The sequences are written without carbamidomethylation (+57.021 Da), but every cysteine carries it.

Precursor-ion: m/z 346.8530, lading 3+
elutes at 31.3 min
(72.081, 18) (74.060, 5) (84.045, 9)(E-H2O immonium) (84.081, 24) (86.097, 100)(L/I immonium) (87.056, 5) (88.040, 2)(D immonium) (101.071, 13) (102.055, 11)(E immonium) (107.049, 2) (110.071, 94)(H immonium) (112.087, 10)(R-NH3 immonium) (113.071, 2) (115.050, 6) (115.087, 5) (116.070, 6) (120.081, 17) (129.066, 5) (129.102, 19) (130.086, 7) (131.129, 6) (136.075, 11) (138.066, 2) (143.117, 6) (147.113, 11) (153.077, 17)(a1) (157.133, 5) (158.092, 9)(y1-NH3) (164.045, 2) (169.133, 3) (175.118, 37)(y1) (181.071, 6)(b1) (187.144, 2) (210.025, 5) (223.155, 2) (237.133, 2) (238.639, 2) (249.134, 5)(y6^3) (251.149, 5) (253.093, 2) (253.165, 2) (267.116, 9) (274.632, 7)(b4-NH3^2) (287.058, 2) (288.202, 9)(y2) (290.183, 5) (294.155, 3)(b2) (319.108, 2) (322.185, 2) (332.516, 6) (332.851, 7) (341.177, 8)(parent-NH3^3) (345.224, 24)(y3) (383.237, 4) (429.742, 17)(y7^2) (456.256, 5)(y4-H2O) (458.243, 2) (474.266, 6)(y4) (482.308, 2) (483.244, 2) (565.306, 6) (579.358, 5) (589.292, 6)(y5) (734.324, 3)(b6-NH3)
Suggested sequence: [+43.0058]-HLRDEGLR
Posterior probability: 99%
Other candidates: none found
Elemental formula: C42H71N17O14
Calculated mass: 1037.5366 Da
Protein: Vesicle-associated membrane protein-associated protein A (VAPA, Q9P0L0)
Protein's organism: Homo sapiens
Neutral mass: 1037.537 Da

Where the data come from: The sample was sourced from Homo sapiens. Digest: trypsin. These are HCD spectra.